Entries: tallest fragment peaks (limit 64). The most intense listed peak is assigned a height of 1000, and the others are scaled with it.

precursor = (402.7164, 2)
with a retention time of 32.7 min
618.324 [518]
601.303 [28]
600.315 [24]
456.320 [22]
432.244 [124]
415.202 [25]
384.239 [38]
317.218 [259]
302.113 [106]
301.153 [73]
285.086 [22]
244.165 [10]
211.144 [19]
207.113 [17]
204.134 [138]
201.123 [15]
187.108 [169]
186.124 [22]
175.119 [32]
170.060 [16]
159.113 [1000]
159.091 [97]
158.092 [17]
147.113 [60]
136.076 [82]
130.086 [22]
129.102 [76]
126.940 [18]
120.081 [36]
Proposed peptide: SVWDLGK
Reliability: 0.99
Elemental formula: C37H57N9O11 | Theoretical neutral mass: 803.4178 Da | Bonds covered: 5 of 6 | Protein: Uncharacterized protein (AWC38_SpisGene17099, A0A2B4RQJ3) | Residues: 231-237 | Organism: Stylophora pistillata | Neutral mass: 803.418 Da | Residues whose order the peaks leave open: S1-V2
Fragment annotation:
* 159.113 = a2
* 618.324 = y5
* 317.218 = y3
* 187.108 = b2
* 204.134 = y2
* 432.244 = y4
* 302.113 = WD internal
* 159.091 = immonium W
* 129.102 = y1-H2O
* 301.153 = y5-NH3^2
* 147.113 = y1
* 601.303 = b5
* 600.315 = y5-H2O
* 186.124 = y2-H2O
* 130.086 = y1-NH3

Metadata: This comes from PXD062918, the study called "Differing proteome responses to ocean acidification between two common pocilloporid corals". Species sampled: Stylophora pistillata. The study asks how two pocilloporid corals, Stylophora pistillata and Pocillopora damicornis, adjust their proteomes to ocean acidification. Colonies were kept for about two months in seawater at control (~480 ppm), moderate (~940 ppm) or high (~2800 ppm) pCO2, and whole-body tissue was analysed by label-free quantitative proteomics with three or more replicates per species and treatment. Conditions of this sample: material: whole body tissue; treatment: seawater pCO2 ~940 ppm; time: 62 days; medium: seawater at 28 C; method: Q Exactive HF, label-free. Peptides were produced with trypsin as the protease. For these spectra the fragmentation method was HCD.